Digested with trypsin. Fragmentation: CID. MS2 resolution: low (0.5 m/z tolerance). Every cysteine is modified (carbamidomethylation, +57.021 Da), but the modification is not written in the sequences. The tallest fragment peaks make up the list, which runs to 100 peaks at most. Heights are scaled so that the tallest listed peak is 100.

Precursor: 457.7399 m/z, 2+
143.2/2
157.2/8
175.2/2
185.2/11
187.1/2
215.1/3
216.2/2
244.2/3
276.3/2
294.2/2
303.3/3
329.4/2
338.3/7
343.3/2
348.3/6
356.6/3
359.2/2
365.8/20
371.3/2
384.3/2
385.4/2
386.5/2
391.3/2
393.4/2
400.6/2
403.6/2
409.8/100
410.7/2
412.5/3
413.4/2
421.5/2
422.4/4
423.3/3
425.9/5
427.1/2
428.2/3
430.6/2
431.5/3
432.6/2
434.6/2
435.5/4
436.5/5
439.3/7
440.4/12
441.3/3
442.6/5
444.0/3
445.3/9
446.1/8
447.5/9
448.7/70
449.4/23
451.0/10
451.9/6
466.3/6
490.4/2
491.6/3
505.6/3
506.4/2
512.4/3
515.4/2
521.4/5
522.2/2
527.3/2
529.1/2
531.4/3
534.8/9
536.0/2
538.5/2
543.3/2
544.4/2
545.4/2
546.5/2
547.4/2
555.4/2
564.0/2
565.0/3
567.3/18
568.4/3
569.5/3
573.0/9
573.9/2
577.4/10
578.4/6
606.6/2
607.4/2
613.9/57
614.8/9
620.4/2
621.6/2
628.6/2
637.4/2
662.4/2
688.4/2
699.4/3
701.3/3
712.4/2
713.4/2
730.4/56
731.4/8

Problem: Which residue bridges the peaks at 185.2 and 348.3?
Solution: The step is 163.1; tyrosine (Y) has residue mass 163.1 and matches it.

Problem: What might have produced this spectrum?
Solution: ALYTQYR, probability 99%

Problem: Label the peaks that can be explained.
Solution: 175.2 is y1, 185.2 is b2, 338.3 is y2, 348.3 is b3, 365.8 is y5++, 448.7 is precursor-H2O++, 466.3 is y3, 567.3 is y4, 568.4 is y4 iso1, 577.4 is b5, 730.4 is y5, 731.4 is y5 iso1

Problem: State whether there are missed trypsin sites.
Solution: It has none.

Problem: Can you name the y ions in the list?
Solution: y1, y2, y3, y4 and y5.

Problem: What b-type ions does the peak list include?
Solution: b2, b3 and b5.

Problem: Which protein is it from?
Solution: ATP-citrate synthase (CGI_10025561, K1RTR1), residues 184 to 190; number of other genes with the same peptide: 1.